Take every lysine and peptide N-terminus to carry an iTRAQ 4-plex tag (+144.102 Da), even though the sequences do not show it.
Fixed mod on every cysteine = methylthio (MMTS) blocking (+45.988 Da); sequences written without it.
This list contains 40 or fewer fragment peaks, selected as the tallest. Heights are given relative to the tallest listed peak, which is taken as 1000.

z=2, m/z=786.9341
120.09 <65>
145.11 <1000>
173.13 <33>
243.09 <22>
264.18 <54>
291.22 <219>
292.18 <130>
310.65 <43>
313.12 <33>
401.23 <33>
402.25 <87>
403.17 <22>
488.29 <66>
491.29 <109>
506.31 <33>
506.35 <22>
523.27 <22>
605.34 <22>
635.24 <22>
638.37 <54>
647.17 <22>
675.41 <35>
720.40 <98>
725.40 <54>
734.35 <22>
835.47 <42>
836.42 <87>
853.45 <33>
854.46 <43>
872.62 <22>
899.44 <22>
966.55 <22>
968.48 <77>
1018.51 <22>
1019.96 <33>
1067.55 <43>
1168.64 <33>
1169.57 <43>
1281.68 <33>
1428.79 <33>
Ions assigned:
145.11: intact tag
291.22: y1
292.18: b1
491.29: y3
720.40: b5
836.42: y6-NH3
402.25: y2-H2O
968.48: y7
264.18: a1
638.37: y4
725.40: y5
1067.55: y8
506.31: b3
853.45: y6
1281.68: y10
Candidates:
#1 FITVDQSFAEK	near certain
Mods: only the fixed ones
Molecular formula: C67[13C]6H113N15[15N]2O21
Precursor error: +6.2 ppm
From protein: Nucleoside diphosphate kinase (COLO4_12396, A0A1R3K110)
Residues: 37-47
Species: Corchorus olitorius
Precursor neutral mass: 1571.854 Da
Order taken from the database: I2-T3, A9-E10

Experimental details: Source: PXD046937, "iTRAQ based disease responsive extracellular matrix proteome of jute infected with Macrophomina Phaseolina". Sample species: Corchorus olitorius. Protein digestion was performed with trypsin. Acquisition instrument: TripleTOF 6600.